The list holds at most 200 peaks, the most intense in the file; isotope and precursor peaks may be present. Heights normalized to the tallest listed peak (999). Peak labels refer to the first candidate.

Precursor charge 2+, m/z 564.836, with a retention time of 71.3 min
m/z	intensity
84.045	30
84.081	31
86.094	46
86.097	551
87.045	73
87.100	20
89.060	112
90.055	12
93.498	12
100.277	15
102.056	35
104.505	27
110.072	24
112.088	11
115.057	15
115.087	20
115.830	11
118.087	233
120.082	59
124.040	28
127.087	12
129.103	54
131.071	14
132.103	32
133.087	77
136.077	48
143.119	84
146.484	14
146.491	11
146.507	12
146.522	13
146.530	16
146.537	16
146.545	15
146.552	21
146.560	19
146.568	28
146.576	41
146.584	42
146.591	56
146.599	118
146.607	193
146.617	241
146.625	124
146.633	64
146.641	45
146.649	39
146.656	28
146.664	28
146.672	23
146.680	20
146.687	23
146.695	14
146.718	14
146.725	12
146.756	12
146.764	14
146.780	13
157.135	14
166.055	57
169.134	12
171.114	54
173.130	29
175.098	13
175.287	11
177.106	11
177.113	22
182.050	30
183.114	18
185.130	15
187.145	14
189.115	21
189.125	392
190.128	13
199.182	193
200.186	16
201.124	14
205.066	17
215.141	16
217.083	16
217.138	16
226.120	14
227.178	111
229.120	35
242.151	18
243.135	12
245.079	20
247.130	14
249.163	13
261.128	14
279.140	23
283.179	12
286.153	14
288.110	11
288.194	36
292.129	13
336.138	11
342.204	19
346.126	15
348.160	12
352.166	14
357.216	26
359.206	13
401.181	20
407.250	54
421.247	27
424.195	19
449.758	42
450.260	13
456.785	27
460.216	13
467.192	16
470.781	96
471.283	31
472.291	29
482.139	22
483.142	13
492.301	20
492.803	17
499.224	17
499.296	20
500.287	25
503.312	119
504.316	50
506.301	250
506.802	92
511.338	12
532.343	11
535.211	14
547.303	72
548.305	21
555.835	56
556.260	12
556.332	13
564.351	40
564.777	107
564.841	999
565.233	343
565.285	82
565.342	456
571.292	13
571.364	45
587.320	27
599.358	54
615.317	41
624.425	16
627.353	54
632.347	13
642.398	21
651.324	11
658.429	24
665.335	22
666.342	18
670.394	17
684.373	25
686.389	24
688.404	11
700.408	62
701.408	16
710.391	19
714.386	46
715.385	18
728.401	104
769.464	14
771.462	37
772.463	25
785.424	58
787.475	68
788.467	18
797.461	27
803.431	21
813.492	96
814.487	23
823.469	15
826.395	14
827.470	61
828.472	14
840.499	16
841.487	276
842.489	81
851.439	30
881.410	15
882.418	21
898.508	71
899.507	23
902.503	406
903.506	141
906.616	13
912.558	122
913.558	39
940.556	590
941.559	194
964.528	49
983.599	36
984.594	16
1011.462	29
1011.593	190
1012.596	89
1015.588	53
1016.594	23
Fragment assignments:
84.045 immonium E-18
86.097 immonium L/I
87.100 immonium L/I isotope
102.056 immonium E
112.088 immonium R-17
118.087 y1
171.114 y2-18
187.145 internal-TL-28
189.125 y2
190.128 y2 isotope
199.182 a2
200.186 a2 isotope
201.124 internal-LD-28
215.141 internal-TL
217.083 internal-DE-28
227.178 b2
229.120 internal-LD
245.079 internal-DE
286.153 internal-ER
288.194 y3
342.204 b3
401.181 internal-DER
421.247 b7^2+
470.781 b8^2+
471.283 b8^2+ isotope
499.296 y9-18^2+
500.287 internal-ERTL
506.301 b9^2+
506.802 b9^2+ isotope
555.835 precursor-18^2+
556.332 precursor-18^2+ isotope
564.841 precursor^2+
565.342 precursor^2+ isotope
599.358 a5
627.353 b5
658.429 y6
700.408 a6
701.408 a6 isotope
710.391 b6-18
728.401 b6
769.464 y7-18
787.475 y7
813.492 a7
823.469 b7-18
841.487 b7
842.489 b7 isotope
902.503 y8
903.506 y8 isotope
912.558 a8
913.558 a8 isotope
940.556 b8
941.559 b8 isotope
983.599 a9
984.594 a9 isotope
1011.593 b9
1012.596 b9 isotope
1015.588 y9
1016.594 y9 isotope
ID: LLDERTLVAV (prob. 99%)
Modifications: none
Chemical formula: C50H89N13O16
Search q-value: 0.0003
From protein: U3 small nucleolar RNA-associated protein 4 homolog (UTP4, Q969X6)
Residues: 655-664
Protein's organism: Homo sapiens
Residues the ladder does not order: none

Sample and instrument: The sample is from Homo sapiens. Sample details: run type: fraction series; strain: SK-N-MC expressing HLA-A*02:01; material: cells; health: Ewing sarcoma; treatment: interferon gamma; dose: 100 IU/mL; time: 24 h; extract: HLA class I peptides (bb7.2 immunoprecipitation); fraction: 2. Data were acquired on peptides that had not been treated with a protease. Peptides were fragmented with HCD and the spectra were recorded on Orbitrap Fusion.